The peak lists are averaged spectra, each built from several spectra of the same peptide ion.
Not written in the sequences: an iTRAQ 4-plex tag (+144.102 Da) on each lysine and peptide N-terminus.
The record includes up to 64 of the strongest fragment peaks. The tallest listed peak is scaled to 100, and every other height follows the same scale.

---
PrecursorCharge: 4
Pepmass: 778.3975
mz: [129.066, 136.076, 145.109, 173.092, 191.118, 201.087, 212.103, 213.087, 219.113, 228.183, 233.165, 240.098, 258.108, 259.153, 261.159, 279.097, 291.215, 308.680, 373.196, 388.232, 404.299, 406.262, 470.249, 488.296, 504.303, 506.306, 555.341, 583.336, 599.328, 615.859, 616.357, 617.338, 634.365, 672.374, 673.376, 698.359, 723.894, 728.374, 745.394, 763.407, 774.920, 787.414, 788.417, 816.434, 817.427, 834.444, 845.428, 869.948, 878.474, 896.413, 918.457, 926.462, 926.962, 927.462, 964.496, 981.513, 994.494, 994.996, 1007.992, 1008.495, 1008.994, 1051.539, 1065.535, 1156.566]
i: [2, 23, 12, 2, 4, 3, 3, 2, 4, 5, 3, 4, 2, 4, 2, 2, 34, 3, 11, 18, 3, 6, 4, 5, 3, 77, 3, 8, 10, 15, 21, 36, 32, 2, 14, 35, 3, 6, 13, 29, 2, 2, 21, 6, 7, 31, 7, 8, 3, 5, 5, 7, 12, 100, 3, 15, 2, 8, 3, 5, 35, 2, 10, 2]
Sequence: NNPLDFLKDTEYDYLFAEQTNK [very strong]
Elemental formula: C133[13C]9H212N31[15N]3O44
Explained intensity: 88%
Residues whose order the peaks leave open: L7-K8, T20-N21
Ions assigned:
b13^2	927.462
y3	506.306
y4-17	617.338
b5	698.359
b14^2	1008.994
y1	291.215
y4	634.365
y6	834.444
y5	763.407
imm. Y	136.076
y4-18	616.357
b11^2	788.417
y2-17	388.232
y7	981.513
b8^2	615.859
b9^2	673.376
y5-18	745.394
tag ion	145.109
b2	373.196
b15^2	1065.535
b12^2	869.948
b4	583.336
a6	817.427
b6	845.428
y6-18	816.434
y3-18	488.296
b13-18^2	918.457
int. EQ-18	240.098
int. FA	219.113
int. FA-28	191.118
b3	470.249
b1	259.153
a4	555.341
int. NP	212.103
b10^2	723.894
int. AE	201.087
int. FL-28	233.165
y4-18^2	308.680
int. AE-28	173.092
int. YD	279.097
int. EQ	258.108
int. FL	261.159

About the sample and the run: Biological source: Plasmodium falciparum. Tandem mass spectra were obtained by HCD.